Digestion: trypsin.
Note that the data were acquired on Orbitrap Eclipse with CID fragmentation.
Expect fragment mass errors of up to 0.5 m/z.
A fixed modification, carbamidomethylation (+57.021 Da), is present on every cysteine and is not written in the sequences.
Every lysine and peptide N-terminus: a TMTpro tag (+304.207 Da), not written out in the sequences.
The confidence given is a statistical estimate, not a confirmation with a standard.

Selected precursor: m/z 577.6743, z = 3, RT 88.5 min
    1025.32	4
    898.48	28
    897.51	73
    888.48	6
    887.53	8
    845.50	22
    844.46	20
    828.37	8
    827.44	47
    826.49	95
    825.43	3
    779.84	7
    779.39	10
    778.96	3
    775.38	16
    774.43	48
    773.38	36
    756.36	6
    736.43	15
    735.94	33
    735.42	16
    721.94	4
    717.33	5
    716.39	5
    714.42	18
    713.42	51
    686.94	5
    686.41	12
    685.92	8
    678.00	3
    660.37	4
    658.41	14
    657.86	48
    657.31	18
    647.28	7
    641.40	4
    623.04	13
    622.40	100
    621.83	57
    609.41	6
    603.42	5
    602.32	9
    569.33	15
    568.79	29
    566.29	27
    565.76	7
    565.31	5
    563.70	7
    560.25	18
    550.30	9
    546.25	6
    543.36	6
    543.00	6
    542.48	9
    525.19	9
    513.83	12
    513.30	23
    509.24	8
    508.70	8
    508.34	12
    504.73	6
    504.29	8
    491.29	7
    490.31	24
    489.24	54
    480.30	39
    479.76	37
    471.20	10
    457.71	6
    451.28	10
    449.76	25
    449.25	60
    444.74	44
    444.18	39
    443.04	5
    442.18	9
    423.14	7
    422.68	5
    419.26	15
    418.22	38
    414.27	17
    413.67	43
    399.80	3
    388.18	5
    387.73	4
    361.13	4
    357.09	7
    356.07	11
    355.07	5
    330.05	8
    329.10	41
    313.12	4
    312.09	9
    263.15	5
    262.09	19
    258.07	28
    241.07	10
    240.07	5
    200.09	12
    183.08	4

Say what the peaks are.
- 262.09: y2
- 361.13: y3
- 489.24: y5
- 602.32: y6
- 716.39: y7
- 773.38: y8
- 844.46: y9
- 422.68: y9²⁺
- 479.76: y10²⁺
- 660.37: b3
- 774.43: b4
- 887.53: b5
- 508.34: b7²⁺
- 565.31: b8²⁺
- 621.83: b9²⁺
- 685.92: b11²⁺
- 735.42: b12²⁺
- 779.39: b13²⁺
- 471.20: y5-H2O
- 513.30: b2-H2O
- 418.22: y4 or b1
- 657.31: y13²⁺ or b10²⁺
- 490.31: y5+i
- 775.38: b4+i

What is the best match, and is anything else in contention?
{"LIENLAGNIAGVSR": 0.99}

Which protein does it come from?
Catalase (KY5_5332, A0A291QEX1), residues 445 to 458.

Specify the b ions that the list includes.
b3, b4, b5, b7, b8, b9, b11, b12 and b13.